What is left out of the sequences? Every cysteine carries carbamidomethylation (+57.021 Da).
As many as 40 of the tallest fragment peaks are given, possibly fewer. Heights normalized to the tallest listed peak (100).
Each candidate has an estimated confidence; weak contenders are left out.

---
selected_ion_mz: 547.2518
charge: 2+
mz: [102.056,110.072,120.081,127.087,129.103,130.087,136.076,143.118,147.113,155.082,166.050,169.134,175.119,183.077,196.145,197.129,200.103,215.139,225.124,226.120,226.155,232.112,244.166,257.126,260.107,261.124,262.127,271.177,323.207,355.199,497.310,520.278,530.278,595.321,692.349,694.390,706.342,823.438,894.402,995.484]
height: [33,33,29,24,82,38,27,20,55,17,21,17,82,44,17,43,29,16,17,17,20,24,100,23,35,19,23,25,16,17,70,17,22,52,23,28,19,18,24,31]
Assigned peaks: y1 at 147.113, y2 at 244.166, y4 at 520.278, y6 at 706.342, y8 at 894.402, b2 at 200.103, b3 at 257.126, y1-18 at 129.103, y1-17 at 130.087, y2-18 at 226.155, y3-18 at 355.199, b2-17 at 183.077, int GMA at 260.107, imm(E) at 102.056, imm(F) at 120.081
Putative IDs: {"AQGMADFEPK": 0.99}
Modifications: none | Error: -1.8 ppm | Cleavages seen: 6 of 9 | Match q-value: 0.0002 | Protein's organism: Neurospora crassa | Precursor neutral mass: 1092.489 Da

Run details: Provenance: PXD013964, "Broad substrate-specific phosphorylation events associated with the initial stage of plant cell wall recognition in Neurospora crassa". Origin (species): Neurospora crassa. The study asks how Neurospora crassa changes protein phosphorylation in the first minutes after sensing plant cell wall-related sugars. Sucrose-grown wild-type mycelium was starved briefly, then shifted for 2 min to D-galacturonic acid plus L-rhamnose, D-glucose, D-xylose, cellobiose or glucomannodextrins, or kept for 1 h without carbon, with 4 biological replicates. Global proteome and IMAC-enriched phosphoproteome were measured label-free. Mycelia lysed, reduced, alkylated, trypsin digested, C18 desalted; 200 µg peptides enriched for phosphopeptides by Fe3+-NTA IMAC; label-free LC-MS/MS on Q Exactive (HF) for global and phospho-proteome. Conditions of this sample: strain: FGSC 2489; genotype: wild type; medium: Vogel's salts, pre-grown on 2% sucrose; treatment: cellobiose; dose: 0.5%; time: 2 minute. Digest: trypsin.